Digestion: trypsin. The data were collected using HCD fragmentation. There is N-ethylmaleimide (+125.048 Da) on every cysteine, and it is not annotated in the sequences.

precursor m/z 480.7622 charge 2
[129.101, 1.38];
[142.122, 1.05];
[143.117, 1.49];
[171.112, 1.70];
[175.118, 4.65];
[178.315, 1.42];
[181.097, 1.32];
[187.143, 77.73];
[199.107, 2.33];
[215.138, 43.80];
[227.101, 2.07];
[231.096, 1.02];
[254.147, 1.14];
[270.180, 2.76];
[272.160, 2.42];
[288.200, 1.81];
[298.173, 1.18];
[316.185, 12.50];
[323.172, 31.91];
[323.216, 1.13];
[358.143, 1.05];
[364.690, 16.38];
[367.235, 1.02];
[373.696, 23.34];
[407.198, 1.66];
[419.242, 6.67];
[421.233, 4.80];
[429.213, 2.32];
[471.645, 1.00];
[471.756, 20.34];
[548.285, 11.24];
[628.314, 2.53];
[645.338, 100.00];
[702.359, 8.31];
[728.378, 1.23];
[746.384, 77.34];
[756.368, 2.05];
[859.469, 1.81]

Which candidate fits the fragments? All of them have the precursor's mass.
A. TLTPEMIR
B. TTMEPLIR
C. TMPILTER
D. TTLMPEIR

Option A: TLTPEMIR.

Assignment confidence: 0.99
Peak annotations: 171.112 (int(TP-CO)), 175.118 (y1), 181.097 (int(TP-H2O)), 187.143 (a2), 199.107 (int(TP)), 215.138 (b2), 227.101 (int(PE)), 288.200 (y2), 298.173 (b3-H2O), 316.185 (b3), 323.172 (y5²⁺), 358.143 (int(PEM)), 364.690 (y6-H2O²⁺), 373.696 (y6²⁺), 419.242 (y3), 421.233 (y7-H2O²⁺), 471.756 (prec-H2O²⁺), 548.285 (y4), 628.314 (y5-NH3), 645.338 (y5), 728.378 (y6-H2O), 746.384 (y6), 859.469 (y7)